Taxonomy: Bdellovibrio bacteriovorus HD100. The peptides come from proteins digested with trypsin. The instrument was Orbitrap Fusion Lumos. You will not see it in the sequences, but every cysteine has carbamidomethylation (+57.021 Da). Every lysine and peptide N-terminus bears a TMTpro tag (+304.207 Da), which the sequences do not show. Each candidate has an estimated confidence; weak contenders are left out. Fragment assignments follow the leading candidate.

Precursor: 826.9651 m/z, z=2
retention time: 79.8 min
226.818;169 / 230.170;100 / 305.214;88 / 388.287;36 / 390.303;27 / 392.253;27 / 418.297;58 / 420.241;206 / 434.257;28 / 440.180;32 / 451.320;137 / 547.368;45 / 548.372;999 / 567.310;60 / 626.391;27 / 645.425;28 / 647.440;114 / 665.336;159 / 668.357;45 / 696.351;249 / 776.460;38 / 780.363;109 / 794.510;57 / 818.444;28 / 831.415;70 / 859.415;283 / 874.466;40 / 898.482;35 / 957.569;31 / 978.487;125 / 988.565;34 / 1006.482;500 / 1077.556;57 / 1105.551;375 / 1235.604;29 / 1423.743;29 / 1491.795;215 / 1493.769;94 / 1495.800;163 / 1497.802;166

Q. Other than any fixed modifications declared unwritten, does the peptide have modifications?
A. Negative.

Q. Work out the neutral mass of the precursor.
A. Applying (m/z − 1.00728) × 2 yields 1651.916 Da.

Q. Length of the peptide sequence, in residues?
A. 8 residues long.

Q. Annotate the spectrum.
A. 451.320 -> y1, 548.372 -> y2, 647.440 -> y3, 794.510 -> y4, 957.569 -> y5, 420.241 -> b1, 567.310 -> b2, 696.351 -> b3, 859.415 -> b4, 1006.482 -> b5, 1105.551 -> b6, 668.357 -> a3, 831.415 -> a4, 978.487 -> a5, 1077.556 -> a6, 818.444 -> precursor-NH3 2+, 440.180 -> internal FEY, 305.214 -> intact tag

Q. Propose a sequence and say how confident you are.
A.
1. DFEYFVPK, 99%
Looks chimeric with: INLLDDNQFTR (2+), giving 645.425 -> b3, 665.336 -> y5, 780.363 -> y6, 988.565 -> b6, 1235.604 -> y10